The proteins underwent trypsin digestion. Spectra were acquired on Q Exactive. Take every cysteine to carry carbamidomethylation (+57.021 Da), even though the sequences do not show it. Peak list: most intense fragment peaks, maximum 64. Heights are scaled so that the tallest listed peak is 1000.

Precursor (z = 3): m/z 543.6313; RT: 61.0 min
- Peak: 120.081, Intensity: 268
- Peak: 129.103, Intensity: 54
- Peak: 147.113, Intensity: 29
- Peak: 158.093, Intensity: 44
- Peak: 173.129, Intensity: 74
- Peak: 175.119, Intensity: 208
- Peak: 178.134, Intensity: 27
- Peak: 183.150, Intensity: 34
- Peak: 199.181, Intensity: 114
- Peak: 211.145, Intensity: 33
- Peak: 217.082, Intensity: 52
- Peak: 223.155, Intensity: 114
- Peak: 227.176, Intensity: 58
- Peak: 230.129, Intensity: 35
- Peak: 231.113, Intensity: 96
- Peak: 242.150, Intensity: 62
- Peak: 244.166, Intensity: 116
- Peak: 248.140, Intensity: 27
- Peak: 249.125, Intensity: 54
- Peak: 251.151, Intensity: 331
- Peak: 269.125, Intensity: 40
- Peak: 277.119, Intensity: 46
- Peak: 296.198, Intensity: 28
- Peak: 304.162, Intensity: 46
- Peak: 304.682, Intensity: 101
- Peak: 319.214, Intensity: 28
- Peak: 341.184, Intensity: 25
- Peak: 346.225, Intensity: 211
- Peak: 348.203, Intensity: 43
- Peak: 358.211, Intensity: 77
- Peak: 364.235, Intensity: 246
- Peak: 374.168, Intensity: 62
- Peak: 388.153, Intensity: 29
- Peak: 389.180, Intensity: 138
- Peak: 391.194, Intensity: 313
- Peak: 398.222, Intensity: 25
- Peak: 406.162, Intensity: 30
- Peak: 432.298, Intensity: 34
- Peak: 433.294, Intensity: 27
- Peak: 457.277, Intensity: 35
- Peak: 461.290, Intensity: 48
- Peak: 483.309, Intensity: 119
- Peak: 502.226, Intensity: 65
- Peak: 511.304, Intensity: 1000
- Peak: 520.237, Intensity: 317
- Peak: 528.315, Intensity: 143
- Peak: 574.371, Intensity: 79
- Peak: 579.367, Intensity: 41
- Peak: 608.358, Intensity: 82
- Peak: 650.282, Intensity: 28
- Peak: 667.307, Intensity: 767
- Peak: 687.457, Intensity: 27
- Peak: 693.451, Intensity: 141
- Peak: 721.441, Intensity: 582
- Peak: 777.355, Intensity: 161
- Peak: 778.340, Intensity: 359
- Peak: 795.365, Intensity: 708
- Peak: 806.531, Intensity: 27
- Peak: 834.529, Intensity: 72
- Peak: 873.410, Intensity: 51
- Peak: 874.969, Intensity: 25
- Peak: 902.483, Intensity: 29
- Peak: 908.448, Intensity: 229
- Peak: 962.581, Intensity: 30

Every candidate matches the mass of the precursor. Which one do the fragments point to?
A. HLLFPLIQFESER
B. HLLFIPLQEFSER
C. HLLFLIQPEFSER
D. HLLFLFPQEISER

Answer A: HLLFPLIQFESER.

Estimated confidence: very strong, 99%
Peak annotations: 175.12 is y1 +R, 304.16 is y2 +E, 391.19 is y3 +S, 520.24 is y4 +E, 667.31 is y5 +F, 795.37 is y6 +Q, 908.45 is y7 +I, 251.15 is b2 +HL, 364.24 is b3 +L, 511.30 is b4 +F, 608.36 is b5 +P, 304.68 is b5 2+, 721.44 is b6 +L, 834.53 is b7 +I, 962.58 is b8 +Q, 158.09 is y1-NH3, 374.17 is y3-NH3, 502.23 is y4-H2O, 650.28 is y5-NH3, 777.36 is y6-H2O, 778.34 is y6-NH3, 389.18 is y6-H2O 2+, 346.23 is b3-H2O, 223.16 is a2, 483.31 is a4, 693.45 is a6, 806.53 is a7, 183.15 is internal PL-CO, 199.18 is internal LL-CO, 211.15 is internal PL, 217.08 is internal ES, 227.18 is internal LL, 242.15 is internal IQ, 249.13 is internal FE-CO, 277.12 is internal FE, 358.21 is internal LFP, 120.08 is imm(F)